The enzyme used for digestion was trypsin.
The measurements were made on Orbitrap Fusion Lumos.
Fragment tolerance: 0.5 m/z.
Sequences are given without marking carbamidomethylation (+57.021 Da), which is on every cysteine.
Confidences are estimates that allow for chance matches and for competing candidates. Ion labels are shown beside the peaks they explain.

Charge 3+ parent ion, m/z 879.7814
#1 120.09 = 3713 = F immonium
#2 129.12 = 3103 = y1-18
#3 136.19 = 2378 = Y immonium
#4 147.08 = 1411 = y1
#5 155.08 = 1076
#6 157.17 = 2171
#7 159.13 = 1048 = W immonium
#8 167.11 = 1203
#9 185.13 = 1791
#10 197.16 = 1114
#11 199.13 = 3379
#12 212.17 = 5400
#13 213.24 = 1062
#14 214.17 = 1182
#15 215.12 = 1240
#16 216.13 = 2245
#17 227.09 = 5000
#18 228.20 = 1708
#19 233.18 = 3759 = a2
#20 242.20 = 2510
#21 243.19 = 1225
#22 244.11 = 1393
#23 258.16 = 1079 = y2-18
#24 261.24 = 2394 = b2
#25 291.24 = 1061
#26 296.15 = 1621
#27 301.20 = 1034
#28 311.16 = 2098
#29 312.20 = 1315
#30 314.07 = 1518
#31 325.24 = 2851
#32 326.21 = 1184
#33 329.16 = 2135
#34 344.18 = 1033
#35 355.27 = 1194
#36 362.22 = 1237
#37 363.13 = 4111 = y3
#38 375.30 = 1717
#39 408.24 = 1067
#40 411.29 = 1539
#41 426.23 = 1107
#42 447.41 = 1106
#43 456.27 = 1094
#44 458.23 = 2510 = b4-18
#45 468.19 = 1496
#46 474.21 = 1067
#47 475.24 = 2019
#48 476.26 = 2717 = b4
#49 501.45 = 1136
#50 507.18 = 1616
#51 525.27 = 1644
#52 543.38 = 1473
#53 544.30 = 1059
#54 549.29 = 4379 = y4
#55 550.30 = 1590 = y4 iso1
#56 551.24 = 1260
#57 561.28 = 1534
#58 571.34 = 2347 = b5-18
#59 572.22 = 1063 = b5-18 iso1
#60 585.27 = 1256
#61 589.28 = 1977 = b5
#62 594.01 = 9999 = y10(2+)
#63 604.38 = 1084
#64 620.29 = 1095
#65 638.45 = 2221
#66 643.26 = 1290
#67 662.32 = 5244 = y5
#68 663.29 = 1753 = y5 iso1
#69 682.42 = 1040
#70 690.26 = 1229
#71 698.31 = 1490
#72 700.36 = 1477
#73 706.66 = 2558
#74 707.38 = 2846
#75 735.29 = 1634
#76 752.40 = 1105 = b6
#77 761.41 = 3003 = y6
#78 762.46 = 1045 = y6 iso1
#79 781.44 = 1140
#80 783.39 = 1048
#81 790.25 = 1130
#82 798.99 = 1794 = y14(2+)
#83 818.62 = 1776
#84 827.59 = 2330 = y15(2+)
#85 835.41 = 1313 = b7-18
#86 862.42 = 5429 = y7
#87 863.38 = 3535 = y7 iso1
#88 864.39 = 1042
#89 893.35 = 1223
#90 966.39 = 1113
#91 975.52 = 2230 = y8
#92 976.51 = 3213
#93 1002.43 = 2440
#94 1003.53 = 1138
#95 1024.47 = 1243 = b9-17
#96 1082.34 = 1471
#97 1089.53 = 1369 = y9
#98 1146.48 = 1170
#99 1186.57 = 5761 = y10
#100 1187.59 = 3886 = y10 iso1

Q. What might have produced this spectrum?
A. FLNTLYTMGPSPEPNITVLWSEK [very high, 99%]